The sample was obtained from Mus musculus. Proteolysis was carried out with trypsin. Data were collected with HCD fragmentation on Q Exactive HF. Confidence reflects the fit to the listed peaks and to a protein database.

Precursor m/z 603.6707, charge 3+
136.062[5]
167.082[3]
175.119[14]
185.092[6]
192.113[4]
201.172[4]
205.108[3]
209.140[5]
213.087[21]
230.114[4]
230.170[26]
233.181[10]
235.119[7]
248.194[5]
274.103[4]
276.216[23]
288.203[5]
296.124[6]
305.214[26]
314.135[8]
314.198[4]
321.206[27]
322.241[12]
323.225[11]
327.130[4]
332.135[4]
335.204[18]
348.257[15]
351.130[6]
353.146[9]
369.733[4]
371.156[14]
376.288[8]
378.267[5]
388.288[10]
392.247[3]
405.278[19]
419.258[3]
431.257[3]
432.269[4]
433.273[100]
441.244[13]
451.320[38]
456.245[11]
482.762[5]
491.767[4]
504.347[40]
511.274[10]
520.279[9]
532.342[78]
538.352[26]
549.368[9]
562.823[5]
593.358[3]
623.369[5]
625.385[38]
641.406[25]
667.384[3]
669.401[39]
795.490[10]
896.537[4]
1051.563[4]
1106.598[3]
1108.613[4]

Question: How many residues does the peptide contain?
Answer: Its length is 11 residues.

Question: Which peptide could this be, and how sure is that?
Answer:
1. (tmtpro)-QMHPDTGISSK(tmtpro): 90%

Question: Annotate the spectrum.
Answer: int. DTG = 274.103; int. PDT-H2O = 296.124; whole tag = 305.214; int. PDT = 314.135; int. PDTG = 371.156; a1 = 405.278; b1 = 433.273; y1 = 451.320; y2 = 538.352; y3 = 625.385; y5 = 795.490; y6 = 896.537; y8 = 1108.613

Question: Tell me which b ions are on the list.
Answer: b1.

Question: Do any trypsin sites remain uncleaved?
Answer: None.

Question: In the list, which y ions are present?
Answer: y1, y2, y3, y5, y6 and y8.